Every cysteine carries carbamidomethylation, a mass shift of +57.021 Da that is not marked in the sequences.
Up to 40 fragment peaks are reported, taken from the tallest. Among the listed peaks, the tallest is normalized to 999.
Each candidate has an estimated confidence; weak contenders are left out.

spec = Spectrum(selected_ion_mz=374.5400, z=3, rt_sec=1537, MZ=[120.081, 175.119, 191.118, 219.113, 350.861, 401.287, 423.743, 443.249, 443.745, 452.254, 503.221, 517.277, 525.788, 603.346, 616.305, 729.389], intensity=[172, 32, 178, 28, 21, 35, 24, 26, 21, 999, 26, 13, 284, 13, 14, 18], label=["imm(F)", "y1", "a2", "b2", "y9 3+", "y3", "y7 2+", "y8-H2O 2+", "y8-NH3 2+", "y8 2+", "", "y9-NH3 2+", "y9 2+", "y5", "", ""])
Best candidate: AFGSRSDLIR
Estimated probability: 99%
Error: -0.7 ppm
Intensity explained: 97%
Observed mass: 1120.598 Da
Order taken from the database: S4-R5, S6-D7

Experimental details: Conditions of this sample: run type: standard. The peptide ions were fragmented by HCD. These are synthetic peptides, not a digest.